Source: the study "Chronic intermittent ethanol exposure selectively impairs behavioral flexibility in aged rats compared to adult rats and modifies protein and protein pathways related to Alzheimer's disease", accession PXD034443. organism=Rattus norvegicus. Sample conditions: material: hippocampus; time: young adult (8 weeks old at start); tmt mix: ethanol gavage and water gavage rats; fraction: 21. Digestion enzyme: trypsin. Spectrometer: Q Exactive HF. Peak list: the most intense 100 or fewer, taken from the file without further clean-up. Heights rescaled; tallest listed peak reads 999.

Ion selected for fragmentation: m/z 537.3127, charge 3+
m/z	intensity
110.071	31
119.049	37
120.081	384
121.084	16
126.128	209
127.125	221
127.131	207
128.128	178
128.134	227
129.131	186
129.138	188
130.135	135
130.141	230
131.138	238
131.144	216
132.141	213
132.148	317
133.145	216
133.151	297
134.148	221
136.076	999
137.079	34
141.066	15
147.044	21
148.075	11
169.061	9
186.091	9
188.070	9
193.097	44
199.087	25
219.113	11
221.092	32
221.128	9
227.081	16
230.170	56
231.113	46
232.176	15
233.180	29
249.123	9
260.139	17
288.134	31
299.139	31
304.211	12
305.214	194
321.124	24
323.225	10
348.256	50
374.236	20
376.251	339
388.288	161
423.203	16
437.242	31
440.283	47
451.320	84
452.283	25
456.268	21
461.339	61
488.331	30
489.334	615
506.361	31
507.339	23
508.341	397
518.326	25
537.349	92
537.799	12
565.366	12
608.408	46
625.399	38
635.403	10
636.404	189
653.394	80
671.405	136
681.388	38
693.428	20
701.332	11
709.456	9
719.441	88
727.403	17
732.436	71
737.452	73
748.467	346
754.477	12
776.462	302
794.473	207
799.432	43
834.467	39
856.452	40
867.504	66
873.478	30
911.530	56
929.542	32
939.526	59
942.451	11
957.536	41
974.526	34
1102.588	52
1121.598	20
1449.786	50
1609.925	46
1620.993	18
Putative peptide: no reliable match
Measured neutral mass: 1608.916 Da